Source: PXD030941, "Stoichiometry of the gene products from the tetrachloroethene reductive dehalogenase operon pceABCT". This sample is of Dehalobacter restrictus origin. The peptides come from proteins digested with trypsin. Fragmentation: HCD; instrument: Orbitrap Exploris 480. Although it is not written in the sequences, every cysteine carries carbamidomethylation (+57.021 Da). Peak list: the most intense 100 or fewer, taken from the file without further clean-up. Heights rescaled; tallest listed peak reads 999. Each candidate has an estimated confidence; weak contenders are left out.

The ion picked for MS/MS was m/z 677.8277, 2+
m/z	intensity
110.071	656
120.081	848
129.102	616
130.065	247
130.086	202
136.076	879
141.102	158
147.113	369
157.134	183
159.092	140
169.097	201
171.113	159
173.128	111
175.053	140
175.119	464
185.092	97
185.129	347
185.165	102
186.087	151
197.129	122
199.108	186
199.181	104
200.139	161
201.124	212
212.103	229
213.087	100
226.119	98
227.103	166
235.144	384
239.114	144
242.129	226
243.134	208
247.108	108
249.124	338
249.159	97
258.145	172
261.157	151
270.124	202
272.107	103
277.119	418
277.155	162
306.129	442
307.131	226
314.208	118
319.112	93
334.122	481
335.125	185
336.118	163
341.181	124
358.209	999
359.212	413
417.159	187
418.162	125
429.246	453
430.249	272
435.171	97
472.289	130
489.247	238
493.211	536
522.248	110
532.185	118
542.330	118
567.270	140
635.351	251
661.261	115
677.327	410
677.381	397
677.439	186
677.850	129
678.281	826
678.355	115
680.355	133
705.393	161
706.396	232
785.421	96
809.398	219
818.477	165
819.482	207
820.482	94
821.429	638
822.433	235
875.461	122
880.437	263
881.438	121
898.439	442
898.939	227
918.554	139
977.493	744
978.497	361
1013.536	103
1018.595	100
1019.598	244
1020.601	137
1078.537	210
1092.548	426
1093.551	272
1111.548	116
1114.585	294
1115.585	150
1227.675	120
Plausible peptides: {"FETPAEINMFR": 0.99}
Modifications: none; Elemental formula: C61H91N15O18S; Calculated mass: 1353.6387 Da; Precursor mass error: +1.6 ppm; Intensity explained: 18%; Backbone bonds with an ion: 7 of 10; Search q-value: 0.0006; From protein: Probable 6-oxopurine nucleoside phosphorylase (mtnP, A0A857DFU3); Neutral mass: 1353.641 Da; Residues the ladder does not order: F1-E2, N8-F10
Fragment assignments:
120.081 → imm. F
175.119 → y1
249.124 → a2
277.119 → b2
489.247 → y8^2
567.270 → y4
680.355 → y5
809.398 → y6
880.437 → y7
881.438 → y7 iso1
977.493 → y8
978.497 → y8 iso1
1078.537 → y9
Probably co-isolated: M[+15.9949]WTVIYIAPNK/2 at m/z 676.36, with y1 147.113, y2 261.157, b2 334.122, y3 358.209, y4 429.246, b3 435.171, y5 542.330, y6 705.393, y7 818.477, y9 1018.595